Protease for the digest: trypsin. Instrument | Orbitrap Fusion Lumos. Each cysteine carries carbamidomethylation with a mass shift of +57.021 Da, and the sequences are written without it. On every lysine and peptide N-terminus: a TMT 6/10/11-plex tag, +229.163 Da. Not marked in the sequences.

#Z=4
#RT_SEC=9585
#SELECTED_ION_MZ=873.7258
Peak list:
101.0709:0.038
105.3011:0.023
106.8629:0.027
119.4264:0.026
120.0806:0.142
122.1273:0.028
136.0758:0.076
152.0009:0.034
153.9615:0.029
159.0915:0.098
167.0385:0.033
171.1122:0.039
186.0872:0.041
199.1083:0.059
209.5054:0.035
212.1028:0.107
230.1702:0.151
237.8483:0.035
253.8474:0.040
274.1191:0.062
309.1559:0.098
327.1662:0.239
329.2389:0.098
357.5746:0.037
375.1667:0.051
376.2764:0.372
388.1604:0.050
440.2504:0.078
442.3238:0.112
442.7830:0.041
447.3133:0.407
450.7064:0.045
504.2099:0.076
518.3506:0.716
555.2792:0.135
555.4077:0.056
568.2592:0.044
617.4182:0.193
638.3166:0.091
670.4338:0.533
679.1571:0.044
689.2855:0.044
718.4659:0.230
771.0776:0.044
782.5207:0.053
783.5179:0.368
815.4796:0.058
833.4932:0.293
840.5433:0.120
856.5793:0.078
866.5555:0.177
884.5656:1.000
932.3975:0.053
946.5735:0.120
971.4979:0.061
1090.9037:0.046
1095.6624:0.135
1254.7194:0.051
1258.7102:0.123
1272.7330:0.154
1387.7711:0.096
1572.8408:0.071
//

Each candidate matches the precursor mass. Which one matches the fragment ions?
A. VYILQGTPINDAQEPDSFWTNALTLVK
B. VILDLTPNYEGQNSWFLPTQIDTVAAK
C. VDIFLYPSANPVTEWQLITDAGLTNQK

The answer is B.

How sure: very high, 99%
Fragment annotation: 101.0709 is Q immonium | 120.0806 is F immonium | 136.0758 is Y immonium | 159.0915 is W immonium | 171.1122 is int VA | 186.0872 is int GQ | 199.1083 is int TP | 212.1028 is int PN | 230.1702 is intact tag | 274.1191 is int SW | 309.1559 is int PTQ-H2O | 327.1662 is int PTQ | 329.2389 is b1 | 375.1667 is int PNY | 376.2764 is y1 | 388.1604 is int NSW | 440.2504 is int LPTQ | 442.3238 is b2 | 447.3133 is y2 | 504.2099 is int PNYE | 518.3506 is y3 | 555.2792 is int PTQID | 555.4077 is b3 | 617.4182 is y4 | 670.4338 is b4 | 689.2855 is int PNYEGQ | 718.4659 is y5 | 783.5179 is b5 | 815.4796 is y6-H2O | 833.4932 is y6 | 866.5555 is b6-H2O | 884.5656 is b6 | 946.5735 is y7 | 1095.6624 is b8 | 1254.7194 is y10-H2O | 1272.7330 is y10 | 1387.7711 is b10 | 1572.8408 is b12